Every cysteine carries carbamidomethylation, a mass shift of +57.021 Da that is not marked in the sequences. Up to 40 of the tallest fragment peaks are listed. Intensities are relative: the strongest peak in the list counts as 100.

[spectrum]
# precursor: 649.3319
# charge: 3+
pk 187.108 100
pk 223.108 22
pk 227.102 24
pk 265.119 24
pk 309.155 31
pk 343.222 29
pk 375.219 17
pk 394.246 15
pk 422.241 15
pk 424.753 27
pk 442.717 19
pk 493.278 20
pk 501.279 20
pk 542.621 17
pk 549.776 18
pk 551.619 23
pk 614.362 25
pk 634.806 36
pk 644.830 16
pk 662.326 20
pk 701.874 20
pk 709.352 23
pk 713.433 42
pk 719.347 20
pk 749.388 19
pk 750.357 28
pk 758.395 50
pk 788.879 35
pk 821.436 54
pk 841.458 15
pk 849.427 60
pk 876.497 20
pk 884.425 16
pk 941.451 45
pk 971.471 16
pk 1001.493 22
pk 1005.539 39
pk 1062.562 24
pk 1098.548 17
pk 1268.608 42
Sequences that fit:
* TDRKIVYEGPELNHAFG - 99%
Chemical formula: C87H132N24O27; Theoretical neutral mass: 1944.9694 Da; Error: +2.3 ppm; Backbone bonds with an ion: 9 of 16; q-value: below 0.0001; Taxon: Mus musculus; Measured neutral mass: 1944.974 Da
Fragment annotation: 223.108 is y2, 442.717 is y8++, 501.279 is b4, 614.362 is b5, 644.830 is b11++, 662.326 is PELNHA internal, 713.433 is b6, 749.388 is b13-H2O++, 758.395 is b13++, 876.497 is b7, 884.425 is y8, 941.451 is y9, 1005.539 is b8, 1062.562 is b9

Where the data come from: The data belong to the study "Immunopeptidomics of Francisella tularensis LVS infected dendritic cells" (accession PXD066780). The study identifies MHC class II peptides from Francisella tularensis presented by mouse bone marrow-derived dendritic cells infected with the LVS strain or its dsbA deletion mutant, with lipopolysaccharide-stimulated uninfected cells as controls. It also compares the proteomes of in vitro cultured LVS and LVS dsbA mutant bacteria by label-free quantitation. Digestion protocol: none (no protease). The mass spectrometer used for acquisition was Q Exactive.